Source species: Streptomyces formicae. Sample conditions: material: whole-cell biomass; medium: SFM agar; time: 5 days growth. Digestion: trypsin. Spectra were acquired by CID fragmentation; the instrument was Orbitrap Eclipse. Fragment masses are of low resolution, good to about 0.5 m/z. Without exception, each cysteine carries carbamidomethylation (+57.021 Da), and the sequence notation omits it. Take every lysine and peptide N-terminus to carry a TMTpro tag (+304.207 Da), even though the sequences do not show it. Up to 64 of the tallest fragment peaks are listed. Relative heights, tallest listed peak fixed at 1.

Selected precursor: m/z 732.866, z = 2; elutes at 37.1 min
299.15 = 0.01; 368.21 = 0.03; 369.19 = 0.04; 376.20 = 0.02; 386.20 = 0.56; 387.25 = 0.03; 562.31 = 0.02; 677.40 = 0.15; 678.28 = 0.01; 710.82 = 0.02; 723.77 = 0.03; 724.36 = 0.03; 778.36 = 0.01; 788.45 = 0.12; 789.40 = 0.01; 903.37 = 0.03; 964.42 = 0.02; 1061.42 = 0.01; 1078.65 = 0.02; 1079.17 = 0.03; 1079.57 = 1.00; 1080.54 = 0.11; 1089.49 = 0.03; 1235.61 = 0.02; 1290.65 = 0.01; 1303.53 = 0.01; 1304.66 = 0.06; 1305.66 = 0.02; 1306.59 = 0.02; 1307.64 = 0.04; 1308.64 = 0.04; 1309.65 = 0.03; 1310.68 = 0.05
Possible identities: {"AGEDTSVDPNR": 0.99}
Matched intensity: 84%
Organism: Streptomyces formicae
Measured neutral mass: 1463.717 Da
Order not shown by the fragments: G2-E3, S6-D8, P9-N10
Fragment matches: b8 = 1079.57, y3 = 386.20, b4 = 677.40, y7 = 788.45, b8+i = 1080.54, y3-NH3 = 369.19, y3+i = 387.25, precursor-H2O(2+) = 723.77, y10 = 1089.49, y8 = 903.37, y3-H2O = 368.21, b3 = 562.31, b1 = 376.20, b4+i = 678.28, b5 = 778.36, b10 = 1290.65, y7+i = 789.40